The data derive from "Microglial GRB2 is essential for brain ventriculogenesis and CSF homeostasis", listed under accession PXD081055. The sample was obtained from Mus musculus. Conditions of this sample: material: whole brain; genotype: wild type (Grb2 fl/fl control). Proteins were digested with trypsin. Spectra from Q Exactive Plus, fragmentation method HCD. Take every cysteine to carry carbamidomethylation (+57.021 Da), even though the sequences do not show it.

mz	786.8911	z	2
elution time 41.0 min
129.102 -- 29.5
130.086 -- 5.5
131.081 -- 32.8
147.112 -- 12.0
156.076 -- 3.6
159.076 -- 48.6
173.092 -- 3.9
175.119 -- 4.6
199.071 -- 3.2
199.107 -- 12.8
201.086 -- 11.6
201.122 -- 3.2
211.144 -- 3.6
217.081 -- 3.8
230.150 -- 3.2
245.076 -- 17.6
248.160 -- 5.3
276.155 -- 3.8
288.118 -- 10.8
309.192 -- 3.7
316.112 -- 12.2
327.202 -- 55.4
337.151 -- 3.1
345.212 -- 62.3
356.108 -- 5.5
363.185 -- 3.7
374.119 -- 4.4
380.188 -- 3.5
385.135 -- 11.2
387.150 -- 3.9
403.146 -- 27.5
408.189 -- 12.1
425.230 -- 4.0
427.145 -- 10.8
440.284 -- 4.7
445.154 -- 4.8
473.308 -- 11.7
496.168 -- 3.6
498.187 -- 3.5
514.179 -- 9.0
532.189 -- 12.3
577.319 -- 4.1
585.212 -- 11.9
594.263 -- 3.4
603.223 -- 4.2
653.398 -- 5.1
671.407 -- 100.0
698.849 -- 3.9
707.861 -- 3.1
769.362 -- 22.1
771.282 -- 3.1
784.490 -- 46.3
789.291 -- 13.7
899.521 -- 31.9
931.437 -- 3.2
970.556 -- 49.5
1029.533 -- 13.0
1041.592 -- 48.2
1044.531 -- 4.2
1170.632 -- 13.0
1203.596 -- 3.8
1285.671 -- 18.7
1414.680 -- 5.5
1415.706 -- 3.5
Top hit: SAEDEAADLPTKPTK, 0.99
Chemical formula: C66H109N17O27; Monoisotopic mass: 1571.7679 Da; Precursor mass error: -0.1 ppm; Protein's organism: Mus musculus; Residues the ladder does not order: S1-A2, P10-T11
Peak assignments:
ion	m/z
y_6	671.407
y_3	345.212
y_3-H2O	327.202
y_9	970.556
b_2	159.076
y_10	1041.592
y_7	784.490
a_2	131.081
y_8	899.521
y_1-H2O	129.102
b_4	403.146
y_12	1285.671
internal ED	245.076
b_8	789.291
y_11	1170.632
internal PT	199.107
b_5	532.189
internal AED	316.112
y_1	147.112
b_6-H2O	585.212
y_4	473.308
internal AE	201.086
b_4-H2O	385.135
b_3	288.118
b_5-H2O	514.179
y_1-NH3	130.086
internal EDE-H2O	356.108
y_2	248.160
y_6-H2O	653.398
internal AEDE	445.154
internal LPTK	440.284
internal EDE	374.119
b_6	603.223
y_13-H2O²⁺	698.849
internal DEAA	387.150
internal AE-CO	173.092
internal ED-CO	217.081
internal LP	211.144
y_2-H2O	230.150
y_13²⁺	707.861
b_8-H2O	771.282